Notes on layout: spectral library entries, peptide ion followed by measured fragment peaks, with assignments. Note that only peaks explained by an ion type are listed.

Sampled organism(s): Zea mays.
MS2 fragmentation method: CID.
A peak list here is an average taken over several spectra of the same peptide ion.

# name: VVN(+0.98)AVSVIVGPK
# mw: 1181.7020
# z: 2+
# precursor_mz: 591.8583
301.18 | 19 "y3"
314.17 | 5 "b3"
400.24 | 18 "y4"
484.27 | 9 "b5"
513.32 | 14 "y5"
553.28 | 7 "b6-H2O"
583.33 | 8 "precursor-NH3(2+)"
699.43 | 100 "y7"
780.49 | 5 "y8-H2O"
798.49 | 52 "y8"
869.53 | 23 "y9"
921.53 | 5 "b10-H2O"
966.54 | 9 "y10-H2O"
984.56 | 71 "y10"
1083.62 | 29 "y11"
$$$$
Estimated confidence: very high, 99%

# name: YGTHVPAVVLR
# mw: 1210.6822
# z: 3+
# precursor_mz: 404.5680
288.20 | 12 "y2"
296.13 | 15 "internal GTH"
322.14 | 5 "b3"
338.18 | 4 "internal THV"
387.27 | 31 "y3"
395.20 | 8 "internal GTHV"
431.20 | 15 "a4"
459.19 | 21 "b4"
486.33 | 28 "y4"
530.27 | 10 "a5"
557.37 | 40 "y5"
558.26 | 20 "b5"
559.25 | 5 "b5 13C"
637.30 | 13 "b6-H2O"
637.39 | 6 "y6-NH3"
654.42 | 100 "y6"
726.34 | 12 "b7"
753.49 | 15 "y7"
$$$$
Estimated confidence: very high, 99%

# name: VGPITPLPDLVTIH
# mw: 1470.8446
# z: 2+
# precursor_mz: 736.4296
254.15 | 6 "b3"
268.16 | 6 "internal GPI"
339.23 | 22 "a4"
367.23 | 8 "b4"
369.21 | 10 "internal GPIT"
370.21 | 12 "y3"
425.23 | 6 "internal PDLV"
440.28 | 11 "a5"
450.26 | 30 "b5-H2O"
468.28 | 23 "b5"
536.30 | 7 "internal PLPDL"
537.31 | 2 "internal PLPDL 13C"
547.32 | 2 "b6-H2O"
553.31 | 10 "y10(2+)"
582.35 | 5 "y5"
635.37 | 11 "internal PLPDLV"
649.37 | 6 "y12-H2O(2+)"
658.38 | 29 "y12(2+)"
677.88 | 3 "y13-H2O(2+)"
678.41 | 9 "b7"
686.89 | 11 "y13(2+)"
727.41 | 5 "precursor-H2O(2+)"
727.91 | 6 "precursor-NH3(2+)"
794.43 | 40 "y7"
986.56 | 3 "y9-H2O"
1004.57 | 100 "y9"
1105.61 | 39 "y10"
1218.69 | 3 "y11"
1219.68 | 3 "y11 13C"
$$$$
Estimated confidence: very high, 99%

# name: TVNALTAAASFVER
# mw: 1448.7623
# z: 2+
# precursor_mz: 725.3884
299.16 | 9 "internal NAL"
304.16 | 2 "y2"
315.16 | 20 "b3"
368.18 | 2 "b4-H2O"
369.18 | 6 "b4-NH3"
386.20 | 33 "b4"
400.21 | 2 "internal NALT"
481.27 | 4 "b5-H2O"
482.26 | 8 "b5-NH3"
523.79 | 6 "y10-H2O(2+)"
550.29 | 5 "y4"
582.31 | 4 "b6-H2O"
637.32 | 12 "y5"
708.36 | 30 "y6"
709.37 | 9 "y6 13C"
779.39 | 55 "y7"
813.45 | 2 "b9"
850.43 | 57 "y8"
951.48 | 100 "y9"
1064.56 | 25 "y10"
1135.60 | 12 "y11"
1249.64 | 8 "y12"
$$$$
Estimated confidence: very high, 99%

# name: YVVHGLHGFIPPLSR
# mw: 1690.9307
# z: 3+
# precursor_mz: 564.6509
235.14 | 7 "a2"
403.71 | 4 "b7(2+)"
432.22 | 25 "b8(2+)"
444.24 | 4 "y12(3+)"
472.28 | 25 "y4"
505.75 | 20 "b9(2+)"
552.30 | 15 "y5-NH3"
569.33 | 100 "y5"
665.86 | 23 "y12(2+)"
682.41 | 10 "y6"
715.40 | 31 "y13(2+)"
764.93 | 9 "y14(2+)"
829.48 | 10 "y7"
863.44 | 10 "b8"
886.50 | 16 "y8"
1010.52 | 5 "b9"
1123.59 | 4 "b10"
$$$$
Estimated confidence: very high, 99%